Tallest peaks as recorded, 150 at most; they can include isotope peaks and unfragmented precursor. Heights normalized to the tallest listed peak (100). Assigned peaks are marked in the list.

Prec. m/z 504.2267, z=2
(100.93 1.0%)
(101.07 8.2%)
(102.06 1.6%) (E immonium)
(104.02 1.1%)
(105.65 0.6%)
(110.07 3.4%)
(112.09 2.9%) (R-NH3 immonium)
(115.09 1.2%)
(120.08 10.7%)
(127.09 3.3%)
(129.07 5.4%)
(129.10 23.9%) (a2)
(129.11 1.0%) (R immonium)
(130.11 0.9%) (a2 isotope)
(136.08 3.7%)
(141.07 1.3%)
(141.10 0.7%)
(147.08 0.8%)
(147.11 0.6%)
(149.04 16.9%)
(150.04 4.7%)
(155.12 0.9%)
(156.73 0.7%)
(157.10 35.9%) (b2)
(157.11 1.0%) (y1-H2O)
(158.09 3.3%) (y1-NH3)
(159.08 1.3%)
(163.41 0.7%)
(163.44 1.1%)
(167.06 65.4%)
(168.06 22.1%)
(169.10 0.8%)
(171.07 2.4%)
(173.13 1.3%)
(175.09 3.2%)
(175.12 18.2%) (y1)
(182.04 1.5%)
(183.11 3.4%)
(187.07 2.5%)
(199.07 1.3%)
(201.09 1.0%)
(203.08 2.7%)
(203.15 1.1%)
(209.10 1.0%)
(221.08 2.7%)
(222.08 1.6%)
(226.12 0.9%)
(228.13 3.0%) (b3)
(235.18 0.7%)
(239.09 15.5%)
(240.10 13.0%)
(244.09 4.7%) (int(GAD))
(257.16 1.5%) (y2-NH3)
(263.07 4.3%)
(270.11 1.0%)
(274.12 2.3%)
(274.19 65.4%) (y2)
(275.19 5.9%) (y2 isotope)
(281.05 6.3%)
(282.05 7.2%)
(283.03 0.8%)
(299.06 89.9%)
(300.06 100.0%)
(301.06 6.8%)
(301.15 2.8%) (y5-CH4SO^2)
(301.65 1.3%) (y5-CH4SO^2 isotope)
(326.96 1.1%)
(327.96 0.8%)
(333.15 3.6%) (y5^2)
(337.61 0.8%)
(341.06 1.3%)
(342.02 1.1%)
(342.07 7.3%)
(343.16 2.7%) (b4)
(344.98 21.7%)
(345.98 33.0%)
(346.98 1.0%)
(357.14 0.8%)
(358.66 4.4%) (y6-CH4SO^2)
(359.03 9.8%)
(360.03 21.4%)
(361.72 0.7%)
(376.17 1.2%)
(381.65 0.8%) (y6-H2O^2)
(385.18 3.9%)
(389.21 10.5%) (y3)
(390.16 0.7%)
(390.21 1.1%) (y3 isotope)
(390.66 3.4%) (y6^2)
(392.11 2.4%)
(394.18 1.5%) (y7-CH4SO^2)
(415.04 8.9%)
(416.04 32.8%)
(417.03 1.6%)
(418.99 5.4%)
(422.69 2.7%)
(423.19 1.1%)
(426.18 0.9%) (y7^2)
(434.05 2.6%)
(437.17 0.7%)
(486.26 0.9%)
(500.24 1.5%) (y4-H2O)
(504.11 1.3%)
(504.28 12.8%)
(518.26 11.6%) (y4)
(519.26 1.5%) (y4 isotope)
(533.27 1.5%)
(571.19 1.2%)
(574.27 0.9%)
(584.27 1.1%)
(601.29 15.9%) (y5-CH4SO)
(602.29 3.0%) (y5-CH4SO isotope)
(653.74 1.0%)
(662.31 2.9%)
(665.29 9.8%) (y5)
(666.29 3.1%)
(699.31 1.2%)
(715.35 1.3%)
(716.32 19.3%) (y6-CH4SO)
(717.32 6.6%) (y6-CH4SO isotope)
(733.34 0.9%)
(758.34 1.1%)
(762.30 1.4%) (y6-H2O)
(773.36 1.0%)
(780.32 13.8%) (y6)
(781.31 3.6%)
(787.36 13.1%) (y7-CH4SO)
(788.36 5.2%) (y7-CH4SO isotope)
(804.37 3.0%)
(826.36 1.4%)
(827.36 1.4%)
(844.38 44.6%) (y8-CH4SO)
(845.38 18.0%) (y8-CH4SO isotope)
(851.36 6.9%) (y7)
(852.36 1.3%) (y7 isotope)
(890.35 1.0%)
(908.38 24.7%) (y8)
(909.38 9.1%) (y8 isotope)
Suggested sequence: VGADM[+15.9949]EDVR, probability 99%
PTMs: oxidation on M5 | Chemical formula: C39H66N12O17S | Precursor error: -0.1 ppm | Intensity explained: 39% | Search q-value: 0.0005 | Order not fixed by the main ion series: none

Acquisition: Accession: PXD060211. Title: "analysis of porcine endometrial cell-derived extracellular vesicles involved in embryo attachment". Species of origin: Sus scrofa domesticus. Conditions of this sample: strain: primary endometrial cells; material: extracellular vesicles from cell culture medium; medium: DMEM without fetal bovine serum. The protease here was trypsin. The data come from Q Exactive.